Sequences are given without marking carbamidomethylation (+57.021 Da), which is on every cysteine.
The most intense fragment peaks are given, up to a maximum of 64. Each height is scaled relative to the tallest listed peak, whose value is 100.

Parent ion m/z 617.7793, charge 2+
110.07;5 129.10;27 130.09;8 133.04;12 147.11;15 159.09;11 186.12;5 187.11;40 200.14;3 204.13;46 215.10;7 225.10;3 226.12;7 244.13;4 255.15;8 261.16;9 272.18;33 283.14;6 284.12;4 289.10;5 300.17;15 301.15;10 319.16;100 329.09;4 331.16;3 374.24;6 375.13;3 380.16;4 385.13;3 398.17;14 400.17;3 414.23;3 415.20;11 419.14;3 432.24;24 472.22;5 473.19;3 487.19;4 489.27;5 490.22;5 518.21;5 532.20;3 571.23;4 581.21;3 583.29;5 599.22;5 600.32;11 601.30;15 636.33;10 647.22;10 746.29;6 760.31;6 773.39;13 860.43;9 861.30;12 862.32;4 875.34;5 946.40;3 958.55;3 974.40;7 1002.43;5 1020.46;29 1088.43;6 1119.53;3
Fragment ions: 110.07 -> imm. H | 129.10 -> y1-H2O | 130.09 -> y1-NH3 | 133.04 -> imm. C(cam) | 147.11 -> y1 | 187.11 -> a2 | 215.10 -> b2 | 244.13 -> y2-NH3 | 261.16 -> y2 | 374.24 -> y3 | 375.13 -> b3 | 385.13 -> internal CSH | 487.19 -> internal SHFD | 489.27 -> y4 | 532.20 -> internal CSHF | 571.23 -> a5 | 581.21 -> b5-H2O | 599.22 -> b5 | 636.33 -> y5 | 746.29 -> b6 | 773.39 -> y6 | 860.43 -> y7 | 946.40 -> a8 | 974.40 -> b8 | 1020.46 -> y8 | 1119.53 -> y9
Sequence: DVCSHFDLNK (prob. 0.99)
Monoisotopic mass: 1233.5448 Da
Share of listed intensity explained: 36%
Bond coverage: 9 of 9
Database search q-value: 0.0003
Order not shown by the fragments: none

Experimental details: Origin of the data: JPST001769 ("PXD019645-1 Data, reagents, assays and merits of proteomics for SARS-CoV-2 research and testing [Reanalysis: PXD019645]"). Enzymatic digestion was performed using trypsin. Acquired on Orbitrap Fusion Lumos.